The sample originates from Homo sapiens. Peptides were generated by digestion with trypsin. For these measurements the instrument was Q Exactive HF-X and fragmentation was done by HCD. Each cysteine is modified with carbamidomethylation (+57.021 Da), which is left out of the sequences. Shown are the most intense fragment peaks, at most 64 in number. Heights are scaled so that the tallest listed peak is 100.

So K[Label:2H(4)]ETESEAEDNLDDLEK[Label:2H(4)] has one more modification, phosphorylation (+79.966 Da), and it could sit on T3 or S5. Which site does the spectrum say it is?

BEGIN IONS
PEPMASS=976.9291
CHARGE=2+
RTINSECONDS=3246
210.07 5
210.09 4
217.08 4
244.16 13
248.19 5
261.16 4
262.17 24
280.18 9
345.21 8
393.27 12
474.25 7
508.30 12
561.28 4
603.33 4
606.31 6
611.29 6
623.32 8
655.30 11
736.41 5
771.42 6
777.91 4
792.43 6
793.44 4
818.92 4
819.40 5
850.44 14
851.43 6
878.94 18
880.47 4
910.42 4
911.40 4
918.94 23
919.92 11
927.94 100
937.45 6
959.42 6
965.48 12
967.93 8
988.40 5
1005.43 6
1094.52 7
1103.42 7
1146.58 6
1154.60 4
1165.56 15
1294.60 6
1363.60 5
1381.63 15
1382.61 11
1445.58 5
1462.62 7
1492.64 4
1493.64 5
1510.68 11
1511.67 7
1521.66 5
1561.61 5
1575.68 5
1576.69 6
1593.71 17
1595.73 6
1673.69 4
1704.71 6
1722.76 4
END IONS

T3 is the modified position, so the peptide reads K[Label:2H(4)]ET[Phospho]ESEAEDNLDDLEK[Label:2H(4)]. y12 at 1381.63 and y13 at 1510.68 will fit T3 but will not fit S5.

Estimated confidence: 0.98
Identified fragments: y2 280.18, y3 393.27, y4 508.30, y5 623.32, y6 736.41, y7 850.44, y8 965.48, y9 1094.52, y10 1165.56, y11 1294.60, y12 1381.63, y13 1510.68, b2 262.17, b8 988.40, b9 1103.42, b12 1445.58, b14 1673.69, y12-H2O 1363.60, y13-H2O 1492.64, y13-NH3 1493.64, y14-H3PO4 1593.71, y15-H3PO4 1722.76, b2-H2O 244.16, b3-H3PO4 345.21, b4-H3PO4 474.25, b5-H3PO4 561.28, b9-H3PO4 1005.43, b13-H3PO4 1462.62, b14-H3PO4 1575.68, precursor-H3PO4²⁺ 927.94, precursor-H2O²⁺ 967.93, int(ES) 217.08, b14-H3PO4 iso1 1576.69